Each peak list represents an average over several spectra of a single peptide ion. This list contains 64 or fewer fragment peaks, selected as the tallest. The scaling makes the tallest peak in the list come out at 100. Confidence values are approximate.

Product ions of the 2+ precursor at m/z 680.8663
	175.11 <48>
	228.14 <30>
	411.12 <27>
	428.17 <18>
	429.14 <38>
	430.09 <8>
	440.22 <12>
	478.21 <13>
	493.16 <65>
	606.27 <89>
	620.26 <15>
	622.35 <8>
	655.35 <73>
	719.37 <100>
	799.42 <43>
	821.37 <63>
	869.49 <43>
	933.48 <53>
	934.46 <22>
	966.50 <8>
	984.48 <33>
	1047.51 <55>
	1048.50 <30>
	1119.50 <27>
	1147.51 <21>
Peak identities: 175.11 is y1, 411.12 is b4-NH3, 428.17 is b4, 493.16 is y4, 606.27 is y5, 719.37 is y6, 933.48 is y8, 934.46 is y8+i, 1047.51 is y9, 1048.50 is y9+i
Matches:
1. ELANLTLIM(ox)GNR (99%)
Chemical formula: C57H101N17O19S
Intensity explained: 54%
Residues whose order the peaks leave open: E1-A3, L5-T6, M9-N11

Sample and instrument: In terms of species, the sample is from Zea mays. Frag. method: HCD. The fragment scans are low resolution (about ±0.5 m/z).